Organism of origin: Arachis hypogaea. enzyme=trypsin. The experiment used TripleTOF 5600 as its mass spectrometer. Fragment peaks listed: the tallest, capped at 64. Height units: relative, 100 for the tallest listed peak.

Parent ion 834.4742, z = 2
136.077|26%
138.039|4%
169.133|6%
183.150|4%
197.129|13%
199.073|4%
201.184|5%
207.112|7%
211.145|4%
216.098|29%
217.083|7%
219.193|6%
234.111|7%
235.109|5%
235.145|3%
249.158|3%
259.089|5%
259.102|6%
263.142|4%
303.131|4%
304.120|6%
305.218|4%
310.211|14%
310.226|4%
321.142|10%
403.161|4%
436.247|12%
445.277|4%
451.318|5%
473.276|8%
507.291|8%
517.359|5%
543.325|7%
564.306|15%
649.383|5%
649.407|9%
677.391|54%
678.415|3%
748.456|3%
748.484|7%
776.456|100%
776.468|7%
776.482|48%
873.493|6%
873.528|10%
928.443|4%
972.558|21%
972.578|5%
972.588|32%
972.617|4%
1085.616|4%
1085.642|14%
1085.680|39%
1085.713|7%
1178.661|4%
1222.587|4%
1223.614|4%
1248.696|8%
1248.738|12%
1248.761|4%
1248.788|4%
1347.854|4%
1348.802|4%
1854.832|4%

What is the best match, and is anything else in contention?
[+304.2054]-MAGLVPVLYVSQS [99%]

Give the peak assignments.
136.077 immonium Y, 169.133 internal-VP-CO, 197.129 internal-VP, 216.098 y2-H2O, 217.083 y2-NH3, 234.111 y2, 235.145 internal-YV-CO, 263.142 internal-YV, 303.131 y3-H2O, 304.120 y3-NH3, 321.142 y3, 436.247 b1, 473.276 internal-PVLY, 507.291 b2, 564.306 b3, 649.407 a4, 677.391 b4, 776.468 b5, 873.528 b6, 972.588 b7, 1085.680 b8, 1248.738 b9